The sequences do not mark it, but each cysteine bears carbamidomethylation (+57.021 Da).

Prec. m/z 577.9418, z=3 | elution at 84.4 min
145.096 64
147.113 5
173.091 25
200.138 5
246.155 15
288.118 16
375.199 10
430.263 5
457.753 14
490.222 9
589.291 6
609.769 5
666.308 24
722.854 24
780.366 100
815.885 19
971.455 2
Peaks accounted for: y2+ (246.155); y3+ (375.199); y4+ (490.222); y5+ (589.291); y11++ (609.769); y12++ (666.308); y13++ (722.854); y14++ (780.366); y15++ (815.885); b2+ (173.091); b3+ (288.118); a2+ (145.096)
Suggested sequence: TADLIRDEGGDVDEAR, almost certain, 99%
PTMs: none
Formula: C69H114N22O30
Mass error: -2.0 ppm
Bond coverage: 9 of 15
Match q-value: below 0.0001
Precursor neutral mass: 1730.804 Da
Order taken from the database: R6-D11, A15-R16

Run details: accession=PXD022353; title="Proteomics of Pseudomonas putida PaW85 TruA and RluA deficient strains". The sample was obtained from Pseudomonas putida KT2440. Recorded for this sample: strain: PaW85 (KT2440 isogenic); material: whole cells; genotype: rluA deletion; medium: M9 glucose + casamino acids; time: mid-log phase. Enzymatic digestion was performed using trypsin. For these measurements the instrument was LTQ Orbitrap XL.